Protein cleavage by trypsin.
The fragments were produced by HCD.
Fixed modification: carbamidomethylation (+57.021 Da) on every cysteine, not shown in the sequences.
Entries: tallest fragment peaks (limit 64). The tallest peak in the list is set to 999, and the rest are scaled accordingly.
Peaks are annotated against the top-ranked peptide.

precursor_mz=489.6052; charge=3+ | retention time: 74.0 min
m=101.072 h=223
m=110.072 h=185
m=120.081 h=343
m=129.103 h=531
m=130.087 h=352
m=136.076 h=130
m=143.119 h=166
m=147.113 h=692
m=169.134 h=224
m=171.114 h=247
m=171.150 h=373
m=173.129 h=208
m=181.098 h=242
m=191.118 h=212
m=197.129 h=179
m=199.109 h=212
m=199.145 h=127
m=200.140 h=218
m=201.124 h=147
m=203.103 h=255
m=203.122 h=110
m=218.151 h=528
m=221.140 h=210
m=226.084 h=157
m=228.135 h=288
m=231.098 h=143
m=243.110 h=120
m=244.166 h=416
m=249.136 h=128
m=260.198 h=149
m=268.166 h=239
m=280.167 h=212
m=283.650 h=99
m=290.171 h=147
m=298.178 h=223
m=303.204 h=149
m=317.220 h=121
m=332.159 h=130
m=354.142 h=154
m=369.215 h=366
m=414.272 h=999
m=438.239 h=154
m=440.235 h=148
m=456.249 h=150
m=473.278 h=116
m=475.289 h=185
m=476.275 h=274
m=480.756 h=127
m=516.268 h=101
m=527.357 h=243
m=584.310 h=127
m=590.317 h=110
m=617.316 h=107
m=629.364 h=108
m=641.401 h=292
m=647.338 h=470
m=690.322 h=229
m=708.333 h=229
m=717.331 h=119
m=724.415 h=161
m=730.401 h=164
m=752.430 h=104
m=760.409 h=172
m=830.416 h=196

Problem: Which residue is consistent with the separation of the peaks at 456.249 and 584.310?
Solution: The gap amounts to 128.061; the matching residue is glutamine (Q) at residue mass 128.059.

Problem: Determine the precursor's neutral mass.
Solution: 1465.794 Da, the result of (m/z minus 1.00728) times 3.

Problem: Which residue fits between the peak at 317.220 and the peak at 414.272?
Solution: The match is proline (P): gap 97.052, residue mass 97.053.

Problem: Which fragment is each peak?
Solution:
147.11,y1 +K
218.15,y2 +A
317.22,y3 +V
414.27,y4 +P
527.36,y5 +L
641.40,y6 +N
199.11,b2 +PT
298.18,b3 +V
369.22,b4 +A
456.25,b5 +S
584.31,b6 +Q
129.10,y1-H2O
130.09,y1-NH3
200.14,y2-H2O
201.12,y2-NH3
752.43,y7-NH3
181.10,b2-H2O
280.17,b3-H2O
438.24,b5-H2O
171.11,a2
268.17,internal PVA
101.07,immonium Q

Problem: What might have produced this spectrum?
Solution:
1) PTVASQNQNLPVAK | 0.99

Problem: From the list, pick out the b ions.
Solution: b2, b3, b4, b5 and b6.